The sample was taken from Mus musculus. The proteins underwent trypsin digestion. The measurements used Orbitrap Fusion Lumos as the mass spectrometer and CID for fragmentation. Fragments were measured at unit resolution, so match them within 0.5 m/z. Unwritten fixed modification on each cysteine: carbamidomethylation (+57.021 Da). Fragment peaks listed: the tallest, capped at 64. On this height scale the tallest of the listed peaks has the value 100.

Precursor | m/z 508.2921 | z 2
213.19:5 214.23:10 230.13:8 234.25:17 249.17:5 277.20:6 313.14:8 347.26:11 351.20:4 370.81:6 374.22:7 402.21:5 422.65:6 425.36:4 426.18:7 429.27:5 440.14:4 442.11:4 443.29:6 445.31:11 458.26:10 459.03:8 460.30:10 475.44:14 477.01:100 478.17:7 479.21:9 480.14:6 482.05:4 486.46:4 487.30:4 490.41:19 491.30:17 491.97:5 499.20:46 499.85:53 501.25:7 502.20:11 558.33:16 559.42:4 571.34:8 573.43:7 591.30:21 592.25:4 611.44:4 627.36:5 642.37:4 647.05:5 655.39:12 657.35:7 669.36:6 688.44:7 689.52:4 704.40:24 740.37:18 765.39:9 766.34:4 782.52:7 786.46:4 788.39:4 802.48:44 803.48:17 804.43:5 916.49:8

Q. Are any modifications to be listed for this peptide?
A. Negative.

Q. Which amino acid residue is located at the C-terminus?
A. Residue: lysine (K).

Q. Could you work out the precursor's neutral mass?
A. 1014.570 Da [(m/z − 1.00728) × 2].

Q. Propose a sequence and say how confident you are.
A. VNNDLLISK
Probability: 0.99

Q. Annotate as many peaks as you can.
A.
499.20 → precursor-18^2+
802.48 → y(7)
803.48 → y(7) isotope
234.25 → y(2)
347.26 → y(3)
460.30 → y(4)
214.23 → b(2)
765.39 → b(7)-17
916.49 → y(8)
688.44 → y(6)
782.52 → b(7)
573.43 → y(5)
426.18 → b(4)-17
669.36 → b(6)
766.34 → b(7)-17 isotope
689.52 → y(6) isotope